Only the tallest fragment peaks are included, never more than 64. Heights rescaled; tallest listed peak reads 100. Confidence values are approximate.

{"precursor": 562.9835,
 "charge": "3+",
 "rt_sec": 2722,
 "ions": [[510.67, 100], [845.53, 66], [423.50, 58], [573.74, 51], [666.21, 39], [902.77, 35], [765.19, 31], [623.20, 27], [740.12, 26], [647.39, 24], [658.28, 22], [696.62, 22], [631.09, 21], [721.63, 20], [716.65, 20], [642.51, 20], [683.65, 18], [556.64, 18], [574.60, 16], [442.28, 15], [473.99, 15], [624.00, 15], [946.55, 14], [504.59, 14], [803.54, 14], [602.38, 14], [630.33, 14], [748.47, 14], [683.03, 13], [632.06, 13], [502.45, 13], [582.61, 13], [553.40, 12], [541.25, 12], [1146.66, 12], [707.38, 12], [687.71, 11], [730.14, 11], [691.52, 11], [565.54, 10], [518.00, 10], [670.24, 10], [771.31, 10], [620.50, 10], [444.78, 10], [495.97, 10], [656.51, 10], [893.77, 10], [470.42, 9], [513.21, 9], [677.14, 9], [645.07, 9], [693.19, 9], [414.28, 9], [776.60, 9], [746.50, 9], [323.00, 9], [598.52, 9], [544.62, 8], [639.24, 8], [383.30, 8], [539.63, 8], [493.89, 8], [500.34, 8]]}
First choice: ASPTAISLTPGSSTLKR, 0.99
PTMs: none | Precursor error: -1.5 ppm | Matched intensity: 43% | Bond coverage: 10 of 16 | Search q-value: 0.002 | Organism: Pogona vitticeps | Neutral mass: 1685.929 Da | Order not shown by the fragments: A1-S2, S7-L8, S12-L15, K16-R17
Assignments:
ion	m/z
y6	691.52
y7	748.47
y8	845.53
y8(2+)	423.50
y9	946.55
y9(2+)	473.99
y11	1146.66
y11(2+)	573.74
y12(2+)	630.33
y13(2+)	666.21
y14(2+)	716.65
y15(2+)	765.19
y15(3+)	510.67
b6	541.25
b10(2+)	470.42
b15(2+)	693.19
y4-NH3	500.34

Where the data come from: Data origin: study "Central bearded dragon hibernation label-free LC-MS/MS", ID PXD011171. The sample was obtained from Pogona vitticeps. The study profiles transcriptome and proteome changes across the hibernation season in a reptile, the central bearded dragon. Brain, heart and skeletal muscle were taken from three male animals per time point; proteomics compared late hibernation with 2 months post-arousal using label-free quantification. The proteins had been digested by trypsin. Instrument | Orbitrap Fusion Lumos. Fragment masses are of low resolution, good to about 0.5 m/z.